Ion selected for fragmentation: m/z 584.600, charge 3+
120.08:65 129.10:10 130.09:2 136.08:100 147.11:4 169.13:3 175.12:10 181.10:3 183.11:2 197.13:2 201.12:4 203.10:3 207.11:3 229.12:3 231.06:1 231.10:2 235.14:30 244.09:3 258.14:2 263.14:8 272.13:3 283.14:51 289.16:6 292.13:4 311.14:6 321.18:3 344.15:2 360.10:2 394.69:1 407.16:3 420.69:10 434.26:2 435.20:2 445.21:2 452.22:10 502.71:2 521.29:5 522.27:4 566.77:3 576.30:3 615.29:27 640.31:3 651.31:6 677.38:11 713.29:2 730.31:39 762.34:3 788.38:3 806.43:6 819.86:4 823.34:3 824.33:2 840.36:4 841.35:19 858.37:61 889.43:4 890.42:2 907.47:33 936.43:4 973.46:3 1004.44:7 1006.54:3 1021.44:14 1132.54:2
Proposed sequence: LDDEFKDTHEAFER
Estimated confidence: 0.99
Close rivals: n/a
Modified residues: none
Calculated monoisotopic mass: 1750.7798 Da
Explained intensity: 18%
Cleavages seen: 11 of 13
Annotated peaks:
  175.12 y1
  522.27 y4
  651.31 y5
  394.69 y6^2
  445.21 y7^2
  1004.44 y8
  1132.54 y9
  566.77 y9^2
  640.31 y10^2
  762.34 y12^2
  819.86 y13^2
  229.12 b2
  344.15 b3
  201.12 a2
  120.08 immonium F

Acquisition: Sample details: organism: Metallosphaera javensis and Candidatus Micrarchaeota ARM-1; material: whole cells; treatment: co-culture with symbiont ARM-1. Enzyme used for proteolysis: trypsin. How were the spectra acquired? On Orbitrap Exploris 480, using HCD.